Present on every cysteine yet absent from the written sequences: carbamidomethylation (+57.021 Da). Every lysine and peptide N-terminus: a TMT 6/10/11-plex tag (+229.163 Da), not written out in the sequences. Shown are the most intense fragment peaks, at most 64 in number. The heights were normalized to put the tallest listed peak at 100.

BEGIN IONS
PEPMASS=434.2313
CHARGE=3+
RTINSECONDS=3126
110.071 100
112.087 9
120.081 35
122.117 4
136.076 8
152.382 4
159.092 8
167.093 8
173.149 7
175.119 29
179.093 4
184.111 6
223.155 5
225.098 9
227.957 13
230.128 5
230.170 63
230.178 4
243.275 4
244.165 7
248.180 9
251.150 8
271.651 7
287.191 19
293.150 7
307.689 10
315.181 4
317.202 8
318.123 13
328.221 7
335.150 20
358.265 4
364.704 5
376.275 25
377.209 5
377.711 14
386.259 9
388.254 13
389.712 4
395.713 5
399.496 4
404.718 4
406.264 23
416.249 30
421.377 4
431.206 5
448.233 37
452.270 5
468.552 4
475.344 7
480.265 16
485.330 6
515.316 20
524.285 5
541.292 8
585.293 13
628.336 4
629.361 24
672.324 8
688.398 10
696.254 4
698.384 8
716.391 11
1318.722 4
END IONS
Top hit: WVNSHLCR, secure, 99%
Modified residues: only the fixed ones
Chemical formula: C54[13C]4H90N17[15N]O14S
Calculated mass: 1299.6709 Da
Precursor error: +0.9 ppm
Bonds covered: 7 of 7
Identified fragments:
imm H: 110.071
cleaved tag: 230.170
y3: 448.233
b1: 416.249
y1: 175.119
b3: 629.361
y2: 335.150
b2: 515.316
y2-NH3: 318.123
a1: 388.254
y4: 585.293
b4: 716.391
a4: 688.398
imm R-NH3: 112.087
internal-SH: 225.098
b4-H2O: 698.384
y5: 672.324
imm W: 159.092
internal-HL: 251.150
y4++: 293.150
y3-NH3: 431.206
internal-HL-CO: 223.155

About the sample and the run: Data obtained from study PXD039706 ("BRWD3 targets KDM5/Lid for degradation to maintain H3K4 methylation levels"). organism=Drosophila melanogaster. Recorded for this sample: material: embryos; time: 18-24 h after egg laying; extract: anti-HA immunoprecipitation; mixed conditions: BRWD3-HA IP and Oregon-R control IP, 3 replicates each. The enzyme used for digestion was trypsin. Fragmentation by HCD; spectra measured on Orbitrap Fusion.